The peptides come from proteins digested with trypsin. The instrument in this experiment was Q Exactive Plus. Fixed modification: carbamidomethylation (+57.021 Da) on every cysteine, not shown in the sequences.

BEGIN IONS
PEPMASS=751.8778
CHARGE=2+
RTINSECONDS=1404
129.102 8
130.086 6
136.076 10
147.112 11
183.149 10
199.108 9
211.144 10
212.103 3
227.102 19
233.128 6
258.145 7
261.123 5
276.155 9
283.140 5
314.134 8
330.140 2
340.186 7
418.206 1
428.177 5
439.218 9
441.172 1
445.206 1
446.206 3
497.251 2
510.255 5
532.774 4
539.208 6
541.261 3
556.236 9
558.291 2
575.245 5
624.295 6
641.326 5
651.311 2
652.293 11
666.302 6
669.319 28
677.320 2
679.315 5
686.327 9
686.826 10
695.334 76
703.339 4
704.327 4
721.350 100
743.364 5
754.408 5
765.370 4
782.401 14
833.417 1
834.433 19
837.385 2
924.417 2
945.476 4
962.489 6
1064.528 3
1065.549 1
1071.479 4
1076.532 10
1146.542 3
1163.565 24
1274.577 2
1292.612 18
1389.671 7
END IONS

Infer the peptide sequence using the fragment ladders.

The precursor at m/z 751.8778 with charge 2+ has a neutral mass of 1501.741 Da.

Reading from the C-terminal end, the y series starts at water plus a proton (19.018):
y1 147.112: +128.094 = K
y2 276.155: +129.043 = E
y3 439.218: +163.063 = Y
y4 510.255: +71.037 = A
y5 624.295: +114.040 = N
y6 721.350: +97.055 = P
y7 834.433: +113.083 = L/I
y8 962.489: +128.056 = Q
y9 1076.532: +114.043 = N
y10 1163.565: +87.033 = S
y11 1292.612: +129.047 = E
y12 1389.671: +97.059 = P
Step from the last y ion to MH+: 113.08 = L/I

b ions: N-terminus first, starting mass one proton (1.007):
b2 211.144: +210.137 = possibly L/I + P (order not shown)
b3 340.186: +129.042 = E
b5 541.261: +201.075 = possibly N + S (order not shown)
b6 669.319: +128.058 = Q
b7 782.401: +113.082 = L/I
b? 1064.528: +282.127 = an unassigned stretch
End of the b ladder to MH+ - H2O: 420.21 = an unassigned stretch

Matched to IPESNQIPNAYEK, 1501.741 Da calc. Note that the steps do not separate L from I.

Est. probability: 0.99
Annotated peaks:
| m/z | ion |
|---|---|
| 147.112 | y1 |
| 276.155 | y2 |
| 439.218 | y3 |
| 510.255 | y4 |
| 624.295 | y5 |
| 721.350 | y6 |
| 834.433 | y7 |
| 962.489 | y8 |
| 1076.532 | y9 |
| 1163.565 | y10 |
| 1292.612 | y11 |
| 1389.671 | y12 |
| 695.334 | y12(2+) |
| 211.144 | b2 |
| 340.186 | b3 |
| 541.261 | b5 |
| 669.319 | b6 |
| 782.401 | b7 |
| 1064.528 | b10 |
| 129.102 | y1-H2O |
| 130.086 | y1-NH3 |
| 258.145 | y2-H2O |
| 703.339 | y6-H2O |
| 704.327 | y6-NH3 |
| 1146.542 | y10-NH3 |
| 686.327 | y12-H2O(2+) |
| 686.826 | y12-NH3(2+) |
| 651.311 | b6-H2O |
| 652.293 | b6-NH3 |
| 765.370 | b7-NH3 |
| 183.149 | a2 |
| 641.326 | a6 |
| 754.408 | a7 |
| 743.364 | p-NH3(2+) |
| 199.108 | int PE-CO |
| 212.103 | int PN |
| 227.102 | int PE |
| 283.140 | int PNA |
| 314.134 | int PES |
| 330.140 | int SNQ |
| 428.177 | int PESN |
| 446.206 | int PNAY |
| 556.236 | int PESNQ |
| 575.245 | int PNAYE |
| 136.076 | Imm-Y |